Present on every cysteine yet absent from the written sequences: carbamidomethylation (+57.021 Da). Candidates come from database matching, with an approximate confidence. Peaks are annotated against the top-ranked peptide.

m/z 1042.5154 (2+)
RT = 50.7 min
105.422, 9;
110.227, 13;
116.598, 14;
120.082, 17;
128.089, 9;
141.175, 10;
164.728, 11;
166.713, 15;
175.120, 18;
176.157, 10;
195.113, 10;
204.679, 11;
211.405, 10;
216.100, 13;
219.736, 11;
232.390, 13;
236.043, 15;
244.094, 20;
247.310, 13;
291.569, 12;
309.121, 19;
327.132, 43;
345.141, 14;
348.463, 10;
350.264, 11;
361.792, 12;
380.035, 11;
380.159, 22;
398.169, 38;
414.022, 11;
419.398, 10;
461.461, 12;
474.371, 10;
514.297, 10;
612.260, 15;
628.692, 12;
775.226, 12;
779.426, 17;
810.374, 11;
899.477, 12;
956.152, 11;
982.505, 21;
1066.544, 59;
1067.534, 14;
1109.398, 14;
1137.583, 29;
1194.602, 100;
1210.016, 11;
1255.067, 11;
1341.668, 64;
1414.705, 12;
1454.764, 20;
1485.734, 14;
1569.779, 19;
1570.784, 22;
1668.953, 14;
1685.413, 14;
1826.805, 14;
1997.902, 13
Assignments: {"y1+ +R": 175.120, "y7+": 779.426, "y10+ +GTE": 1066.544, "y11+ +A": 1137.583, "y12+ +G": 1194.602, "y13+ +F": 1341.668, "y14+ +L": 1454.764, "y15+ +D": 1569.779, "b2+ +EN": 244.094, "b3+ +T": 345.141, "b3-H2O+": 327.132, "b4-H2O+": 398.169, "b6-H2O+": 612.260, "a2+": 216.100, "imm F": 120.082, "y15+ iso1": 1570.784}
Best candidate: ENTAVDLFGAGTETTSTTLR, probability 99%
Mods: none
Calculated monoisotopic mass: 2083.0069 Da
Explained intensity: 49%
Protein: Cytochrome P450 2C9 (CYP2C9, P11712)
Observed mass: 2083.016 Da
Order taken from the database: E1-N2, A4-V5, G11-E13, T14-L19

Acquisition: The material is from Homo sapiens. Precursors were fragmented using HCD.